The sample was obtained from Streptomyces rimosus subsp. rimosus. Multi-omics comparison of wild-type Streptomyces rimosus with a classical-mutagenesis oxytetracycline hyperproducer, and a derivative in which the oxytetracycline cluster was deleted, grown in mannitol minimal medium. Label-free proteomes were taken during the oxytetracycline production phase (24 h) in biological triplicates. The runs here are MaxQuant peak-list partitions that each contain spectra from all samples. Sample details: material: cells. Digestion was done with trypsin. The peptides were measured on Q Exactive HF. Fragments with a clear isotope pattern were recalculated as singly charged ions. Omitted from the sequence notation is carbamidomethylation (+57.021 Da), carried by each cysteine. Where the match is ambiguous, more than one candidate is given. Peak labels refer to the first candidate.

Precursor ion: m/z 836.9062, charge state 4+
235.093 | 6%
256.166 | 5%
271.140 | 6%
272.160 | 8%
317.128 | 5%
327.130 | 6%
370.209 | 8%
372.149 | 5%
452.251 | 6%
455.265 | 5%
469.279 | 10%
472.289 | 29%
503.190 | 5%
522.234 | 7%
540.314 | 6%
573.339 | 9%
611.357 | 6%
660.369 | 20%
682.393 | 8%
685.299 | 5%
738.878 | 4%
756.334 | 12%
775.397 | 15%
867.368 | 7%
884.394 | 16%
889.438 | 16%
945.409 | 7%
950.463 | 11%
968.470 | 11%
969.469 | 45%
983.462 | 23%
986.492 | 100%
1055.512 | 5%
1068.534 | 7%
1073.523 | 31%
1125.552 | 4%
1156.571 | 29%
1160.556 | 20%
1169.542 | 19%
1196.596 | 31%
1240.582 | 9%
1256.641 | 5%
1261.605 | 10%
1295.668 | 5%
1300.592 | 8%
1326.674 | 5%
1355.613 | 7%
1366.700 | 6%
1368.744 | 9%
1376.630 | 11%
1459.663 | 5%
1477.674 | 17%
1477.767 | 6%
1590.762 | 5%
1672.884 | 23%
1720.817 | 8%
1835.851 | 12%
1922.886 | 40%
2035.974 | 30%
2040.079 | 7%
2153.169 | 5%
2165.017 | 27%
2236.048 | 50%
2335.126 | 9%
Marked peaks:
256.166,b3
271.140,int(AAQ)
327.130,int(PND)
370.209,b4
452.251,b5-NH3
455.265,y4-NH3
469.279,b5
472.289,y4
540.314,b6
573.339,y5
611.357,b7
660.369,y6
682.393,b8
775.397,y7
889.438,y8
969.469,y9-NH3
986.492,y9
1055.512,y10-H2O
1073.523,y10
1160.556,y11
1261.605,y12
1300.592,b14
1376.630,y13
1459.663,y14-H2O
1477.674,y14
1590.762,y15
Match: GVVNVAAAGNSNMDLAAAQLTDTSSPNDSTPVTR (prob. 99%)
PTMs: none | Chemical formula: C136H226N42O54S | Matched intensity: 46% | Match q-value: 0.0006 | From protein: Thermophilic serine proteinase (SRIMR7_31970, A0ABY3Z8Z8) | Position in protein: 328-361 | Taxon: Streptomyces rimosus | Observed mass: 3343.596 Da